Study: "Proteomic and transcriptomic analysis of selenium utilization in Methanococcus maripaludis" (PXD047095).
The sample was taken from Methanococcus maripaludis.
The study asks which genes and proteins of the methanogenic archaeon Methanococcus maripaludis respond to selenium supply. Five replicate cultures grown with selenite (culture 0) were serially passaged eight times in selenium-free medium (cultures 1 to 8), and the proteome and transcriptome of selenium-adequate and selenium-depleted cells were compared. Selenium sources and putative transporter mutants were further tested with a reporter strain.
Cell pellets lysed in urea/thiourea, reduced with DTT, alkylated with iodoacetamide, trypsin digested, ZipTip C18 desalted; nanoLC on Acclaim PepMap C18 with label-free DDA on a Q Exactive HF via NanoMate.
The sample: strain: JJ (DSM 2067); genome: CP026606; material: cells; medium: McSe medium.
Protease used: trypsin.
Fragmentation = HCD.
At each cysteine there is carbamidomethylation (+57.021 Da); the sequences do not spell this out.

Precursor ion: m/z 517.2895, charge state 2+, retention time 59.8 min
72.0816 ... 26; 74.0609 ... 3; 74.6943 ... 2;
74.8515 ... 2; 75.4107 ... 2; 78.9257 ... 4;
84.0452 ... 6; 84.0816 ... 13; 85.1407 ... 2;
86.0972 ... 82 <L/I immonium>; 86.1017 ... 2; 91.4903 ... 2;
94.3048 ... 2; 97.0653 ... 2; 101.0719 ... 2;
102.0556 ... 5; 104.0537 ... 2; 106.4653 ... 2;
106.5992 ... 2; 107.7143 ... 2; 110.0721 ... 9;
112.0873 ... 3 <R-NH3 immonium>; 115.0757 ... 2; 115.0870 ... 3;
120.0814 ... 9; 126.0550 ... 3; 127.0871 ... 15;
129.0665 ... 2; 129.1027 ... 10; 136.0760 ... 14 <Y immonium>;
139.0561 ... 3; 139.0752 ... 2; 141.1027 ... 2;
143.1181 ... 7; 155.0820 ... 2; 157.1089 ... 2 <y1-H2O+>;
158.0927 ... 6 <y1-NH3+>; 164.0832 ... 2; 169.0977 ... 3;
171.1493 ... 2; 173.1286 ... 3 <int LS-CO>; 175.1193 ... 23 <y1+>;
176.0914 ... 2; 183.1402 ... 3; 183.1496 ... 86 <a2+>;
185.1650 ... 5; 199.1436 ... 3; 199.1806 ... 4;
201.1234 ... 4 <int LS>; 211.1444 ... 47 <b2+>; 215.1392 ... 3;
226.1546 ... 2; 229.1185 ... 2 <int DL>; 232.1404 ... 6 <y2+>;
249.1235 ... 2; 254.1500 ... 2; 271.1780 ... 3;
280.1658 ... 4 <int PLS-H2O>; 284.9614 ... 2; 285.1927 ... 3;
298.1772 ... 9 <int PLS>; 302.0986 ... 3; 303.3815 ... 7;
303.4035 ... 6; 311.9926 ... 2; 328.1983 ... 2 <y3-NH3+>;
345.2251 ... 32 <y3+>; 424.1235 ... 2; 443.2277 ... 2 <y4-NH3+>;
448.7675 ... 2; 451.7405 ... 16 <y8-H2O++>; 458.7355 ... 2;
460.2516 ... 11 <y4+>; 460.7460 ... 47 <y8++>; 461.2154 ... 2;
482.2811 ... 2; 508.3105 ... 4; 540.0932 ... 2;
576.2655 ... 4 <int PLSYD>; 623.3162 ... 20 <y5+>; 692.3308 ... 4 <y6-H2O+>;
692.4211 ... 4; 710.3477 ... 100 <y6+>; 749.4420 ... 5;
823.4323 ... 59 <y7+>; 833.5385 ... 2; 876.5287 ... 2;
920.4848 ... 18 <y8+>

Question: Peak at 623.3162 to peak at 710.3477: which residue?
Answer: Gap of 87.0315 observed, consistent with residue mass 87.0320 for serine (S).

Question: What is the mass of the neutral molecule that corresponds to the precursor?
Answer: Taking the proton mass 1.00728 off the m/z and then multiplying by 2 gives 1032.564 Da.

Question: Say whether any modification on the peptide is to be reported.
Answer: No, none.

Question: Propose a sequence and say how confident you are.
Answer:
  LPLSYDLGR 99%

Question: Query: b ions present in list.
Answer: b2.

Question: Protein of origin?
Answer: ATP-dependent Lhr-like helicase (HNP94_000587, A0A2L1CDE1), residues 586 to 594; it is shared, with other genes numbering 12.

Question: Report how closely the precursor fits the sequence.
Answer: The theoretical value, m/z 517.2875, yields a relative error of +3.9 ppm.

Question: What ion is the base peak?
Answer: m/z: 710.3477 | Ion: y6+ | Description: the last 6 residues (SYDLGR), charge 1+